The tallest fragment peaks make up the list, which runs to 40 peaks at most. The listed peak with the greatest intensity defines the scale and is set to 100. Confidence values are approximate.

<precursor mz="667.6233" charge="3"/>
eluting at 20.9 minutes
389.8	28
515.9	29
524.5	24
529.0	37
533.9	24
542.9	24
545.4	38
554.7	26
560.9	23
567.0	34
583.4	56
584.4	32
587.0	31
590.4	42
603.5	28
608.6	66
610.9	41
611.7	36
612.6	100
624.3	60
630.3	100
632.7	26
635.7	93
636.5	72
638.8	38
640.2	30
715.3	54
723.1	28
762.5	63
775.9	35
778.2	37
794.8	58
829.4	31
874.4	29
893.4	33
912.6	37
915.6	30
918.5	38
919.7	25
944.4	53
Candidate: IGDQWDKQHDMGHMM[+15.9949]R
Chance of being right: 0.50
Competing matches: IGDQWDKQHDMGHM[+15.9949]MR - 0.40
These differ only in where the modification sits.
Protein match: Fibronectin (FN1, P02751) | Residues: 480-495 | Species: Homo sapiens | Measured neutral mass: 1999.848 Da
Assignments, taking the likeliest candidate:
- b10++, 612.6
- y15+++ or y5-NH3, 630.3
- y12++, 794.8
- b6, 715.3
- y15++, 944.4
- y4, 590.4
- y6, 778.2
- y7, 893.4
- y8++, 515.9
- b10-H2O++, 603.5
- y6++, 389.8
- b9++, 554.7
- b14+++, 560.9

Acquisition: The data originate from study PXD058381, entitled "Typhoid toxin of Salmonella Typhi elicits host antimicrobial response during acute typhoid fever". Taxon: Homo sapiens. Conditions of this sample: material: blood plasma, immunodepleted of 14 abundant proteins. Peptides were generated by digestion with trypsin. MS instrument: LTQ Orbitrap Elite | fragmentation: CID. MS2 resolution: low (0.5 m/z tolerance).